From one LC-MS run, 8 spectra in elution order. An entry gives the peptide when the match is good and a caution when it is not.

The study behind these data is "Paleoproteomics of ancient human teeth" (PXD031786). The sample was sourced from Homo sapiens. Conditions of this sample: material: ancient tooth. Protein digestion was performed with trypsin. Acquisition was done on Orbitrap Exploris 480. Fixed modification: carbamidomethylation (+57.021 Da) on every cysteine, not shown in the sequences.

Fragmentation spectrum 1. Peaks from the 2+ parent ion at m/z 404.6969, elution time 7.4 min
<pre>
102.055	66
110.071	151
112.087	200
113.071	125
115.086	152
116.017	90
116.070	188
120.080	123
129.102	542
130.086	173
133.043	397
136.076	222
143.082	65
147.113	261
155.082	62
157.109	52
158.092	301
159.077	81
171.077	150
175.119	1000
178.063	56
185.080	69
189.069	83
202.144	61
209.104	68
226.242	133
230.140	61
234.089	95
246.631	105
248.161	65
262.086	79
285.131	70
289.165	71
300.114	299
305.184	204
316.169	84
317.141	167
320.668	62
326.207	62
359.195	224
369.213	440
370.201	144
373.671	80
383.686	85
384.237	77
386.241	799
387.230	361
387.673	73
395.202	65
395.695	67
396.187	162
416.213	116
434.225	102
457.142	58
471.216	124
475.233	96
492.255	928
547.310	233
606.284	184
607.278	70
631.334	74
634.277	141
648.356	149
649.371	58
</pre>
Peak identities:
  102.055 imm(E)
  129.102 y1-H2O
  130.086 y1-NH3
  133.043 a1
  147.113 y1
  209.104 y4-NH3++
  234.089 a2
  248.161 y2
  262.086 b2
  305.184 y3
  316.169 y6-NH3++
  395.695 parent-H2O++
  396.187 parent-NH3++
  416.213 y4-H2O
  434.225 y4
  547.310 y5
  631.334 y6-NH3
  648.356 y6
Interpretation: CTLEGTK, 0.95
Calculated mass: 807.3797 Da; Precursor error: -0.5 ppm; From protein: SPARC (SPARC, P09486); Order taken from the database: none

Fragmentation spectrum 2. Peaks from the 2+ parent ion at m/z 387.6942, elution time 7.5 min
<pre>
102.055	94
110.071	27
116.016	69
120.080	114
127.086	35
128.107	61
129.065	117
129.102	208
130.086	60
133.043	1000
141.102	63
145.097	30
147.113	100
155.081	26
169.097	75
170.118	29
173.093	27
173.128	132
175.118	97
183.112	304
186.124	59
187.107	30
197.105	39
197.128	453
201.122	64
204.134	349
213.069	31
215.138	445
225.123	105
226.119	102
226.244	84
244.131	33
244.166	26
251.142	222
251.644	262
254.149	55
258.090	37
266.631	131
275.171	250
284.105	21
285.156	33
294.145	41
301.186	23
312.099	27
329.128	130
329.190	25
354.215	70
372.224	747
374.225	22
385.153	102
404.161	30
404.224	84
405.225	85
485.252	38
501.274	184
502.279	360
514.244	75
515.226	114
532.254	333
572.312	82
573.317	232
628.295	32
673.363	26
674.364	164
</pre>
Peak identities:
  102.055 a1
  129.102 y1-H2O
  130.086 y1-NH3
  133.043 imm(C(cam))
  147.113 y1
  186.124 y2-H2O
  187.107 y2-NH3
  204.134 y2
  215.138 a2
  225.123 b2-H2O
  226.119 int(PAG)
  266.631 y5++
  275.171 y3
  329.128 int(CPA)
  354.215 y4-H2O
  372.224 y4
  385.153 b3-H2O
  515.226 y5-NH3
  532.254 y5
Interpretation: EICPAGK, 0.90
Calculated mass: 773.3742 Da; Precursor error: -0.4 ppm; From protein: Latent-transforming growth factor beta-binding protein 3 (LTBP3, Q9NS15); Order taken from the database: E1-I2
Probable co-eluting peptide: VTAPGATR (2+, m/z 386.72): y1 175.118, b2 201.122, y4 404.224, y5 501.274, y6 572.312, y7 673.363

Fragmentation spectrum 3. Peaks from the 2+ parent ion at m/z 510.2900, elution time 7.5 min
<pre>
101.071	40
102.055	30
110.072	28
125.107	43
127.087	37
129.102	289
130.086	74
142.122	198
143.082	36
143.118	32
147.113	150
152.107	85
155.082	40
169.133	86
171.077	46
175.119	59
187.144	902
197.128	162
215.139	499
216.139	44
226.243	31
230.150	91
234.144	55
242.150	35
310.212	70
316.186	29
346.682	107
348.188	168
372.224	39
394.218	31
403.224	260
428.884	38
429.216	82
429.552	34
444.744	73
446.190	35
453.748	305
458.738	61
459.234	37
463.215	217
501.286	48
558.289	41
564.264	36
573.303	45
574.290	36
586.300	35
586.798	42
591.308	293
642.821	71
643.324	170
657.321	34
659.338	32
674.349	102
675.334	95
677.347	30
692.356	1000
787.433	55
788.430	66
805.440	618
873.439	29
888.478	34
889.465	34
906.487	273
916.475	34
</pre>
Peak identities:
  129.102 y1-H2O
  130.086 y1-NH3
  147.113 y1
  187.144 a2
  197.128 b2-H2O
  215.139 b2
  230.150 int(TK)
  234.144 y2
  310.212 b3-H2O
  316.186 int(TIT)
  346.682 y6++
  348.188 y3
  394.218 y7-H2O++
  403.224 y7++
  444.744 y8-H2O++
  446.190 y4-NH3
  453.748 y8++
  463.215 y4
  501.286 parent-H2O++
  573.303 y5-H2O
  591.308 y5
  674.349 y6-H2O
  675.334 y6-NH3
  692.356 y6
  787.433 y7-H2O
  805.440 y7
  888.478 y8-H2O
  889.465 y8-NH3
  906.487 y8
Interpretation: LTITKDNSK, 0.99
Calculated mass: 1018.5659 Da; Precursor error: -0.4 ppm; Order taken from the database: none

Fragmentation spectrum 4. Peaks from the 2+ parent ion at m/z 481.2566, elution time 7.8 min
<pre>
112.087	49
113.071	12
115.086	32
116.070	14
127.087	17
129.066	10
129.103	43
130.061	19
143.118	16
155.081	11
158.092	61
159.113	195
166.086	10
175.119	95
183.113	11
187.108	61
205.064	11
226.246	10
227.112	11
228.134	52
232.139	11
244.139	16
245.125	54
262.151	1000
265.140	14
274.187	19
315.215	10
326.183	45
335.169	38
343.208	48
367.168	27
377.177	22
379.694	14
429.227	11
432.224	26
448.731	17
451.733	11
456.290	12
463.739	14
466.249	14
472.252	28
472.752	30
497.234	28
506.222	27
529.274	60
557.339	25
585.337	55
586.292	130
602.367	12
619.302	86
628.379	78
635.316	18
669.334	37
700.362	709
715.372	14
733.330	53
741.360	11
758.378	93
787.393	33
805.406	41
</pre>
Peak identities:
  112.087 imm(R-NH3)
  158.092 y1-NH3
  159.113 a2
  175.119 y1
  187.108 b2
  244.139 y2-H2O
  245.125 y2-NH3
  262.151 y2
  315.215 a3
  326.183 b3-NH3
  343.208 b3
  377.177 y3
  379.694 y6-NH3++
  429.227 y7-NH3++
  456.290 b4
  472.252 parent-H2O++
  472.752 parent-H2O++ 13C
  506.222 y4
  557.339 a5
  585.337 b5
  619.302 y5
  700.362 b6
  758.378 y6-NH3
  787.393 b7
Interpretation: SVRLEDSR, 0.99
Calculated mass: 960.4989 Da; Precursor error: -0.2 ppm; From protein: Butyrophilin subfamily 1 member A1 (BTN1A1, Q13410); Order taken from the database: S1-V2

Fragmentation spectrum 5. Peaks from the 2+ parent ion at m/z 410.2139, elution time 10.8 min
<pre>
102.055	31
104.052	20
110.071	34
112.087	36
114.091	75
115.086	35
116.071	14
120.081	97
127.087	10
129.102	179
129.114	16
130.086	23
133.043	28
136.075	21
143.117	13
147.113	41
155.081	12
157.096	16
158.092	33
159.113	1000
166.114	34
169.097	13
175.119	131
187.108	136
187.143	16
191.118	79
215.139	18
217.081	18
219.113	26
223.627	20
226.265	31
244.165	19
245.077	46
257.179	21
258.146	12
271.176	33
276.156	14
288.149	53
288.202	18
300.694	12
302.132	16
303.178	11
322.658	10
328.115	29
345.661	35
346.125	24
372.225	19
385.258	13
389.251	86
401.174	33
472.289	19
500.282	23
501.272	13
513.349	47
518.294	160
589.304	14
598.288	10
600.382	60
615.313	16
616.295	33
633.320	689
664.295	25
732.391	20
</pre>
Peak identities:
  102.055 imm(E)
  112.087 imm(R-NH3)
  129.114 imm(R)
  158.092 y1-NH3
  159.113 a2
  169.097 b2-H2O
  175.119 y1
  187.108 b2
  187.143 int(TL-CO)
  215.139 int(TL)
  217.081 int(DE-CO)
  245.077 int(DE)
  271.176 y2-NH3
  288.202 y2
  302.132 b3
  328.115 int(DET-H2O)
  346.125 int(DET)
  372.225 y3-NH3
  389.251 y3
  500.282 y4-H2O
  501.272 y4-NH3
  518.294 y4
  615.313 y5-H2O
  616.295 y5-NH3
  633.320 y5
  732.391 y6
Interpretation: SVDETLR, 0.95
Calculated mass: 818.4134 Da; Precursor error: -0.2 ppm; Order taken from the database: none

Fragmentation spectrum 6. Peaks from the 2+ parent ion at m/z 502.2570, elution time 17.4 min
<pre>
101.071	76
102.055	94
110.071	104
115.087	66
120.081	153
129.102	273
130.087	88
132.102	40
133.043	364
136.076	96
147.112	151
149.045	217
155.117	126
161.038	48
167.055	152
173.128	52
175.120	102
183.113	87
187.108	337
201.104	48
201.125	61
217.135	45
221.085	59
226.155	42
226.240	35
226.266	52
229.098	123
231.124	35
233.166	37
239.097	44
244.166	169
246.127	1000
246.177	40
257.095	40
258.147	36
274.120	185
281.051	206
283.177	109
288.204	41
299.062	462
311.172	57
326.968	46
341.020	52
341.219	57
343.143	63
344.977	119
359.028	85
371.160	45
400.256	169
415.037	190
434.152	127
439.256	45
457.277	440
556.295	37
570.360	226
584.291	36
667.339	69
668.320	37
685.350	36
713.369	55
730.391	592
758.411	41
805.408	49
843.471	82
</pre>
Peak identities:
  129.102 y1-H2O
  130.087 y1-NH3
  133.043 a1
  147.112 y1
  246.127 a2
  246.177 y2
  274.120 b2
  311.172 int(GPGV)
  400.256 y4
  434.152 b3
  457.277 y5
  570.360 y6
  713.369 y7-NH3
  730.391 y7
  843.471 y8
Interpretation: CLCIGPGVK, 0.99
Calculated mass: 1002.4991 Da; Precursor error: +0.4 ppm; From protein: C-X-C motif chemokine 11 (CXCL11, O14625); Order taken from the database: P6-G7

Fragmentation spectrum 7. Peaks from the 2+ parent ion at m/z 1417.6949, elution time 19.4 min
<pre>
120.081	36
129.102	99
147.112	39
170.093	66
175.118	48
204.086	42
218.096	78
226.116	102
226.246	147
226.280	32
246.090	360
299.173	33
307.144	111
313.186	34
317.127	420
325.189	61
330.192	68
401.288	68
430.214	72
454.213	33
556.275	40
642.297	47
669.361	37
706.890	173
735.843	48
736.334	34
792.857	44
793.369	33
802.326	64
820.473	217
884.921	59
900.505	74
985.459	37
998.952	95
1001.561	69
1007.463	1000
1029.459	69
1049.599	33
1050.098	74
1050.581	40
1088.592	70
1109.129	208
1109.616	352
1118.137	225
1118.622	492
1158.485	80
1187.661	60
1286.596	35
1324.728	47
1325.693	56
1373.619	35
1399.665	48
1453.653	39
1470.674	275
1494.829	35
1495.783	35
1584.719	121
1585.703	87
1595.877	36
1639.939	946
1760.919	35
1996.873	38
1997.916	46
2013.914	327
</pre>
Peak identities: none
Interpretation: no peptide assigned

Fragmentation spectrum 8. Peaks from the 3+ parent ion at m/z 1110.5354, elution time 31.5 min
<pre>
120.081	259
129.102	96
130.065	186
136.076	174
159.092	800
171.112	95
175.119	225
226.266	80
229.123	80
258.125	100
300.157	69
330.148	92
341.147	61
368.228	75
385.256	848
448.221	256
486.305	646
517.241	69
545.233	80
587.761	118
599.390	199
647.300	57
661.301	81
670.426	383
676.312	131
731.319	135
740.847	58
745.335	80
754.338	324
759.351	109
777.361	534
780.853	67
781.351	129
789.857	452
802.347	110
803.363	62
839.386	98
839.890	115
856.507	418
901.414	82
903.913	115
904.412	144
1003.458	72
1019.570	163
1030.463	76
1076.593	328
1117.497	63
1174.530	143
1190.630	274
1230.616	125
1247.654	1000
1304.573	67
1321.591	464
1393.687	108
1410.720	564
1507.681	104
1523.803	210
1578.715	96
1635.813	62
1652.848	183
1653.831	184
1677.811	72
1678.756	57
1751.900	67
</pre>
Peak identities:
  120.081 imm(F)
  136.076 imm(Y)
  159.092 imm(W)
  171.112 int(AV)
  175.119 y1
  258.125 int(WA)
  300.157 int(AVE)
  330.148 b6-NH3++
  341.147 int(PEN)
  368.228 y3-NH3
  385.256 y3
  448.221 b4
  486.305 y4
  545.233 int(PENGF)
  587.761 b11++
  599.390 y5
  661.301 b12++
  670.426 y6
  676.312 b6
  731.319 int(PENGFW)
  745.335 b13-H2O++
  754.338 b13++
  759.351 b7-H2O
  777.361 b7
  780.853 b14-H2O++
  781.351 b14-NH3++
  789.857 b14++
  839.386 b15++
  839.890 b15++ 13C
  856.507 y7
  903.913 b16++
  904.412 b16++ 13C
  1003.458 b9
  1019.570 y8
  1076.593 y9
  1117.497 b10
  1174.530 b11
  1190.630 y10
  1247.654 y11
  1304.573 b12-NH3
  1321.591 b12
  1393.687 y12-NH3
  1410.720 y12
  1507.681 b13
  1523.803 y13
  1578.715 b14
  1635.813 y14-NH3
  1652.848 y14
  1751.900 y15
Interpretation: KGFDPMTPENGFWAVELYGNGYWALTPLR, 0.90
Calculated mass: 3328.6016 Da; Precursor error: -5.2 ppm; From protein: Butyrophilin subfamily 1 member A1 (BTN1A1, Q13410); Order taken from the database: K1-D4, P5-M6, P8-E9, P27-L28